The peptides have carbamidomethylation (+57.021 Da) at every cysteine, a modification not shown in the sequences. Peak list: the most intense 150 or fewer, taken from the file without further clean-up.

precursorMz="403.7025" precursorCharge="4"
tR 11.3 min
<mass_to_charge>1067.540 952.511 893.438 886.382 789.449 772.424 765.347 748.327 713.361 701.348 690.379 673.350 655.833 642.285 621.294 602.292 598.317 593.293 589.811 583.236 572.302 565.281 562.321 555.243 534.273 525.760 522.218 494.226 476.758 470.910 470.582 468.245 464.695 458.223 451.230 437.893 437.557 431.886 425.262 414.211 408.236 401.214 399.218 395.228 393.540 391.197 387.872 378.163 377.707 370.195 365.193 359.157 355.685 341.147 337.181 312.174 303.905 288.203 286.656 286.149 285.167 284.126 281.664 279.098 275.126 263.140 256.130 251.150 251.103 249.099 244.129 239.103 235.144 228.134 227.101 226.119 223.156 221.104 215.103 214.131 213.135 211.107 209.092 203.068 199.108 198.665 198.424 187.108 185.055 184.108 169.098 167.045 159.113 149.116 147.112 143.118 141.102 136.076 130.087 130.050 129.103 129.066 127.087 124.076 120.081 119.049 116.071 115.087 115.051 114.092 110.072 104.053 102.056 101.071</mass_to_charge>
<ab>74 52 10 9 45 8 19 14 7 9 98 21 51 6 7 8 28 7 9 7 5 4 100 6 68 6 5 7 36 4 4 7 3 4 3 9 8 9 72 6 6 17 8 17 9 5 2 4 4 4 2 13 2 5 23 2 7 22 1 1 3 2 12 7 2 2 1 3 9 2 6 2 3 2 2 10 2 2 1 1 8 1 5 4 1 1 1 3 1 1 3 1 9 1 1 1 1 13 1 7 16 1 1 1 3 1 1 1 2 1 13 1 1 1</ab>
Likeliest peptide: DSVDKDYVQHHIR (confident)
Modifications: none
Calculated mass: 1610.7801 Da
Precursor error: +0.5 ppm
Explained intensity: 77%
Cleavages seen: 10 of 12
From protein: NADPH--hemoprotein reductase (PPAR00522_LOCUS5132, A0A7S0YGA9)
Protein positions: 182-194
Measured neutral mass: 1610.781 Da
Peak labels:
ion	m/z
imm(Q)	101.071
imm(H)	110.072
imm(Y)	136.076
internal SV-CO	159.113
internal SV-H2O	169.098
b2-H2O	185.055
internal SV	187.108
b2	203.068
y3(2+)	213.135
internal VD	215.103
internal HI-CO	223.156
internal VQ	228.134
internal YV-CO	235.144
internal DK	244.129
internal DY-CO	251.103
internal HI	251.150
internal YV	263.140
internal HH	275.126
internal DY	279.098
y4(2+)	281.664
b3-H2O	284.126
y2	288.203
y5-NH3(2+)	337.181
internal DKD	359.157
internal VQH	365.193
internal YVQ	391.197
y6(2+)	395.228
y9(3+)	399.218
y3-NH3	408.236
y3	425.262
y10(3+)	437.557
y10(3+) M+1	437.893
internal VDKD	458.223
y7-NH3(2+)	468.245
y11(3+)	470.582
y7(2+)	476.758
internal DKDY	522.218
y8-NH3(2+)	525.760
y8(2+)	534.273
y4	562.321
y9-NH3(2+)	589.811
y9(2+)	598.317
y10(2+)	655.833
y5-NH3	673.350
y5	690.379
y6-NH3	772.424
y6	789.449
y7	952.511
y8	1067.540

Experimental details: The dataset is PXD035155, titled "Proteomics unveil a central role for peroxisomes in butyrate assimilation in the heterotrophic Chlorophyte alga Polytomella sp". The sample analysed here came from Polytomella sp. SAG 198.80. Conditions of this sample: strain: SAG 198.80; material: cells; medium: HAP medium with acetate (1 gC/L); time: exponential growth phase. The digestion used trypsin. The mass spectrometer used for acquisition was Q Exactive HF.